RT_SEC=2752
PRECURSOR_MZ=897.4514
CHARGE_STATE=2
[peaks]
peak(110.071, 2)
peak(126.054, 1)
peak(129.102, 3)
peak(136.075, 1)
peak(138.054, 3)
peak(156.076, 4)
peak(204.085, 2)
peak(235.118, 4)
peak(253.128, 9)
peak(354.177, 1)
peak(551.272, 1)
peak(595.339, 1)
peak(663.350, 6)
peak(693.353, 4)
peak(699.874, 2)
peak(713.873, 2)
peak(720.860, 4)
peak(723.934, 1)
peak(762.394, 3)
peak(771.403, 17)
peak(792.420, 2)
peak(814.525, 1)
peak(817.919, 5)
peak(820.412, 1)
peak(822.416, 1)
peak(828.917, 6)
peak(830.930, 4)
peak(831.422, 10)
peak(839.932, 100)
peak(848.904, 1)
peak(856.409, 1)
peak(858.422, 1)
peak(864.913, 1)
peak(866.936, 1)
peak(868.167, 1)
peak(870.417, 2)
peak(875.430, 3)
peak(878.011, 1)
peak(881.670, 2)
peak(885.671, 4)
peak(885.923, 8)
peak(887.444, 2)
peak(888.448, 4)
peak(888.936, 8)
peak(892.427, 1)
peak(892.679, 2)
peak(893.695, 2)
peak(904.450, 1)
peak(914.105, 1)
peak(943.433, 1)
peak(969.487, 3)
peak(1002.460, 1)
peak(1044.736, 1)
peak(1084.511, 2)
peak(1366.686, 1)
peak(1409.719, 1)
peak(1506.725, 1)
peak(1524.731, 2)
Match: DPANRRYEVPLETPH (0.99)
Calculated monoisotopic mass: 1792.8856 Da
Precursor mass error: +1.4 ppm
Intensity explained: 62%
From protein: Lysosomal alpha-glucosidase (GAA, P10253)
Residues: 185-199
Organism: Homo sapiens
Residues whose order the peaks leave open: P2-E8, P10-E12
Annotation: 110.07 -> immonium H, 136.08 -> immonium Y, 156.08 -> y1, 235.12 -> y2-18, 253.13 -> y2, 354.18 -> y3, 551.27 -> b9^2, 595.34 -> PANRR internal, 693.35 -> y6, 720.86 -> b12^2, 792.42 -> y7, 830.93 -> y14-18^2, 831.42 -> y14-17^2, 839.93 -> y14^2, 856.41 -> b7-17, 888.45 -> precursor-18^2, 888.94 -> precursor-17^2, 1002.46 -> b8, 1524.73 -> b13-17

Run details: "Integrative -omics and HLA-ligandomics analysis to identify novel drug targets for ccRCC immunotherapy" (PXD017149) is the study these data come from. Biological source: Homo sapiens. Sample conditions: material: tumor tissue; clinical group: clear cell renal cell carcinoma; extract: HLA class II peptides (Tü39 and L243 immunoprecipitation). No protease was used to prepare these peptides. MS2 spectra: HCD, acquired on LTQ Orbitrap.